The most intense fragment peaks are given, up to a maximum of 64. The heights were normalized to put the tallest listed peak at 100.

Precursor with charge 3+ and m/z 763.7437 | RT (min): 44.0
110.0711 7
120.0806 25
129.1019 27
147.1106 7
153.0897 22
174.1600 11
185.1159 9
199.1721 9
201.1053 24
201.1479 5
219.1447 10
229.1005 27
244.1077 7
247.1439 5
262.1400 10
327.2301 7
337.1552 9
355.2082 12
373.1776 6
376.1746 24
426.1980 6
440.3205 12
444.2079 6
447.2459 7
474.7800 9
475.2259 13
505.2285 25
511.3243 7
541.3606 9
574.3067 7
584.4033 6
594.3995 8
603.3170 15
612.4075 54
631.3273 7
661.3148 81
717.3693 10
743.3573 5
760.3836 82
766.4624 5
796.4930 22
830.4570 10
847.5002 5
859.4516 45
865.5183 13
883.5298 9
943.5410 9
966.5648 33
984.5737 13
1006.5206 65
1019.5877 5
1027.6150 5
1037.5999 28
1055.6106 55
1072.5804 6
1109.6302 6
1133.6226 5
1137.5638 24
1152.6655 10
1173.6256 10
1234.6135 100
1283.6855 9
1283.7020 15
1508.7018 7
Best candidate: KVVITAPSSTAPMFVVGVNEDK (prob. 99%)
Modified residues: none; Precursor error: +0.3 ppm; Intensity explained: 75%; Bonds covered: 14 of 21; Order taken from the database: K1-I4, T5-A6, P7-S8, G17-V18, N19-E20
Peaks accounted for: 120.0806 is Imm-F, 129.1019 is y1-H2O, 147.1106 is y1, 201.1053 is internal PM-CO, 229.1005 is internal PM, 244.1077 is y4-H2O²⁺, 247.1439 is internal FV, 262.1400 is y2, 440.3205 is b4, 444.2079 is internal PSSTA, 505.2285 is y4, 574.3067 is internal PMFVV, 594.3995 is b6-H2O, 612.4075 is b6, 631.3273 is internal PMFVVG, 661.3148 is y6, 743.3573 is y7-NH3, 760.3836 is y7, 796.4930 is b8, 859.4516 is y8, 865.5183 is b9-H2O, 883.5298 is b9, 966.5648 is b10-H2O, 984.5737 is b10, 1006.5206 is y9, 1027.6150 is a11, 1037.5999 is b11-H2O, 1055.6106 is b11, 1137.5638 is y10, 1152.6655 is b12, 1234.6135 is y11, 1283.7020 is b13

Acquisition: The digestion used trypsin.